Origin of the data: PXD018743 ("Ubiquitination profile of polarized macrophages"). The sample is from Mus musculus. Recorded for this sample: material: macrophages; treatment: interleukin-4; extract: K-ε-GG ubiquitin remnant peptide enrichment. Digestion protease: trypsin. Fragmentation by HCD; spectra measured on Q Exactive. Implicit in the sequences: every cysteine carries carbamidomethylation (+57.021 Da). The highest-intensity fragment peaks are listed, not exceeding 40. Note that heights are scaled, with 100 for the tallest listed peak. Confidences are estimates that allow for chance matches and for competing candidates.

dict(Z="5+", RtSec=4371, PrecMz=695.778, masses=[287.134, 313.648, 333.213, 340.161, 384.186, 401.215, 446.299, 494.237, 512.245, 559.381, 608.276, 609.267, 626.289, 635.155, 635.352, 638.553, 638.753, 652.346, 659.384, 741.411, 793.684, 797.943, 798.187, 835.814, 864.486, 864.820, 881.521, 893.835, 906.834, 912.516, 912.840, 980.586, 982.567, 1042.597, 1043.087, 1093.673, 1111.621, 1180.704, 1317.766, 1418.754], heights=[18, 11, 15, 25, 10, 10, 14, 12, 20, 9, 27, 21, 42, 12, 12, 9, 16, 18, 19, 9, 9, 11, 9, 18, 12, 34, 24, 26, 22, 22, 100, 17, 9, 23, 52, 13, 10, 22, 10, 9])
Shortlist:
1. QASPQNLGSSGLLHPQMSPLLHSLVGQHILSVK selected as M+1 - 0.65
2. QASPQNLGSSGLLHPQ[+0.9840]MSPLLHSLVGQHILSVK - 0.20
3. something else - 0.15
Either deamidation, or the instrument picked a heavier isotope.
Protein's organism: Mus musculus
Neutral mass: 3473.854 Da (M+1 peak)
What each peak is (best match): 287.134 [b3] | 333.213 [y3] | 340.161 [internal PQN] | 384.186 [b4] | 446.299 [y4] | 494.237 [b5-H2O] | 512.245 [b5] | 559.381 [y5] | 608.276 [b6-H2O] | 609.267 [b6-NH3] | 626.289 [b6] | 659.384 [y12 2+] | 864.486 [y24 3+] | 864.820 [y24 3+ iso1] | 881.521 [y8] | 912.516 [y26 3+] | 980.586 [y9] | 1042.597 [y19 2+] | 1093.673 [y10] | 1180.704 [y11] | 1317.766 [y12]